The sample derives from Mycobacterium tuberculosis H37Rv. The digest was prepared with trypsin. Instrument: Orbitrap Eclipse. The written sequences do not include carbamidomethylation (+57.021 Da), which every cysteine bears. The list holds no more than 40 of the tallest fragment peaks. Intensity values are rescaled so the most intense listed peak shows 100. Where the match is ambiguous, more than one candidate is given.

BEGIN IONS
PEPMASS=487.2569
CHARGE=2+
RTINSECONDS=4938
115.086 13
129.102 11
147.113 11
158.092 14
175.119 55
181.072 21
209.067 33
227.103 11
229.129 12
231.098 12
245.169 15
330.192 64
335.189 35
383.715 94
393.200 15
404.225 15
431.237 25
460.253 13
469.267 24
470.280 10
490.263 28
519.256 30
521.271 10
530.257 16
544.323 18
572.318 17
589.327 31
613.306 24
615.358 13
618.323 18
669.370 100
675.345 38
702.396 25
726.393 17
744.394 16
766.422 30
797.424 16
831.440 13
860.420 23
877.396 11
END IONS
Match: LGQGVDATGR (98%)
Mods: none
Precursor mass error: +0.4 ppm
Matched intensity: 21%
Species: Mycobacterium tuberculosis
Measured neutral mass: 972.499 Da
Peaks accounted for:
175.119,y1
675.345,y7
519.256,y5
860.420,y9
618.323,y6
404.225,y4
393.200,y8-18^2+
158.092,y1-17